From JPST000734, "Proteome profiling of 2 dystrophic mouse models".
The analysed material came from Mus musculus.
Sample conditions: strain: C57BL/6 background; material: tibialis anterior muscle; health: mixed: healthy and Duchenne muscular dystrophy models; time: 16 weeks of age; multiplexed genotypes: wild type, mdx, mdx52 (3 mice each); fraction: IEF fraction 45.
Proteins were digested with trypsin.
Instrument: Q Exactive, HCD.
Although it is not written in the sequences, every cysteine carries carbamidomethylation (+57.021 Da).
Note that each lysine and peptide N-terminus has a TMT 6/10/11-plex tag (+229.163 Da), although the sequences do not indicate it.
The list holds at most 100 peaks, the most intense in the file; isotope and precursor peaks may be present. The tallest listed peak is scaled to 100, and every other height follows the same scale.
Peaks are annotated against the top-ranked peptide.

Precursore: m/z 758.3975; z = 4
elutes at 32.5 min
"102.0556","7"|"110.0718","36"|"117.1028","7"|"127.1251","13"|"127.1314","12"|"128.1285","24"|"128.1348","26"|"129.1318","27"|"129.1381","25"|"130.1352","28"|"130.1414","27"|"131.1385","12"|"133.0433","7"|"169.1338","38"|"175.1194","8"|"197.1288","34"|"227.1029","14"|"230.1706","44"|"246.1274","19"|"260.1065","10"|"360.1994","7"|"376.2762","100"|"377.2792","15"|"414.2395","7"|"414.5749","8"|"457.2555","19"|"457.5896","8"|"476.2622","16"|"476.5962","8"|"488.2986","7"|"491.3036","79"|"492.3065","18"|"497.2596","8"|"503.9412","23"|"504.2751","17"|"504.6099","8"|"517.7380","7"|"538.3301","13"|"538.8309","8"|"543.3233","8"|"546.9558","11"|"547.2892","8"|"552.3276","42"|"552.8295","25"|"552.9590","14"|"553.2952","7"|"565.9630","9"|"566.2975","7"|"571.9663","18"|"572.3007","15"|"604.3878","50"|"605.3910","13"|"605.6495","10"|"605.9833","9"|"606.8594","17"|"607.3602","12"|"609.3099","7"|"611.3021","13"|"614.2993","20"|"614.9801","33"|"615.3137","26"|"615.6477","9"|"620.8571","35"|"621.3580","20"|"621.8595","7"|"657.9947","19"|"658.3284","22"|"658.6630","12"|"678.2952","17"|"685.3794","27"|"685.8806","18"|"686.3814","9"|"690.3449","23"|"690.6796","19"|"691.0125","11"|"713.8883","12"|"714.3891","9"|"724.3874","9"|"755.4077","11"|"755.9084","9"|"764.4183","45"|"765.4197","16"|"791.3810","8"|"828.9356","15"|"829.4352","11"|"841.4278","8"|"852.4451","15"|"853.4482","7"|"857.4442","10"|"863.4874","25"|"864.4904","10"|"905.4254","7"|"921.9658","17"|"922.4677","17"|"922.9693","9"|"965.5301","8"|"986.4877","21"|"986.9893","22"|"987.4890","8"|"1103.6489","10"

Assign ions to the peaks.
376.28 y1 +K
491.30 y2 +D
604.39 y3 +L
764.42 y4 +C
863.49 y5 +V
488.30 b5++
1103.65 b6 +Q
552.33 b6++
620.86 b7++ +H
414.24 b7+++
685.38 b8++ +E
457.26 b8+++
713.89 b9++ +G
476.26 b9+++
828.94 b11++ +TE
552.96 b11+++
857.44 b12++ +G
571.97 b12+++
921.97 b13++ +E
614.98 b13+++
986.49 b14++ +E
657.99 b14+++
690.34 b15+++ +P
543.32 b6-H2O++
755.41 b10-H2O++
169.13 int. PV-CO
197.13 int. PV
227.10 int. EP
260.11 int. VC
102.06 immonium E
110.07 immonium H
133.04 immonium C(cam)
230.17 tag ion
127.13 tag reporter
127.13 tag reporter
128.13 tag reporter
128.13 tag reporter
129.13 tag reporter
129.14 tag reporter
130.14 tag reporter
130.14 tag reporter
131.14 tag reporter
377.28 y1 isotope
414.57 b7+++ isotope
457.59 b8+++ isotope
476.60 b9+++ isotope
492.31 y2 isotope
552.83 b6++ isotope
553.30 b11+++ isotope
572.30 b12+++ isotope
605.39 y3 isotope
615.31 b13+++ isotope
615.65 b13+++ 2nd isotope
621.36 b7++ isotope
621.86 b7++ 2nd isotope
658.33 b14+++ isotope
658.66 b14+++ 2nd isotope
685.88 b8++ isotope
686.38 b8++ 2nd isotope
690.68 b15+++ isotope
691.01 b15+++ 2nd isotope
714.39 b9++ isotope
755.91 b10-H2O++ isotope
765.42 y4 isotope
829.44 b11++ isotope
864.49 y5 isotope
922.47 b13++ isotope
922.97 b13++ 2nd isotope
986.99 b14++ isotope
987.49 b14++ 2nd isotope

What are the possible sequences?
1. KETASQHEGTEGEEPVVCLDK, probability 99%
Another precursor seems to contribute: M[+15.9949]EGDLNEM[+15.9949]EIQLNHANR/3 at m/z 759.03, with y1 175.12, y3 360.20, y4 497.26, y5 611.30, b4 678.30, y6 724.39, b5 791.38, y7 852.45, b6 905.43, y8 965.53